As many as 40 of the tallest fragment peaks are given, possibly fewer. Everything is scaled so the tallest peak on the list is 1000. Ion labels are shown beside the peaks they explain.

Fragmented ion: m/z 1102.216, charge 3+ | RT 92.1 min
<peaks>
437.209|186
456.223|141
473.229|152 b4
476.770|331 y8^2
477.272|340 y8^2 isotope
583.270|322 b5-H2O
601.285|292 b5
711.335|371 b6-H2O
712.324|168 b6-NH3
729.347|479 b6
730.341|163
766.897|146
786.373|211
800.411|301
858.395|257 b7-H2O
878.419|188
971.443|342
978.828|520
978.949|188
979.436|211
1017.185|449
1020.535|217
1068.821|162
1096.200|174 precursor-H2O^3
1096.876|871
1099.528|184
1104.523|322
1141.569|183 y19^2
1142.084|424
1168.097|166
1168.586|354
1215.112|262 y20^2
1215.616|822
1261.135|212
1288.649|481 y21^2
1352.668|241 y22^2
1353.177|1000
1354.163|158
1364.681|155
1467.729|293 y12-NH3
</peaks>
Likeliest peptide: EEITQQFFNEVDLLNEQFQPEQVRPAR (confidence 60%); another sequence or form (confidence 40%)
Neutral mass: 3303.626 Da

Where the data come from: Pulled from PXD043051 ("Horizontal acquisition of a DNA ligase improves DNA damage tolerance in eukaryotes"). Organism(s): Adineta vaga. Recorded for this sample: material: whole animal soluble protein extract. The proteins underwent trypsin digestion. The mass spectrometer was timsTOF Pro.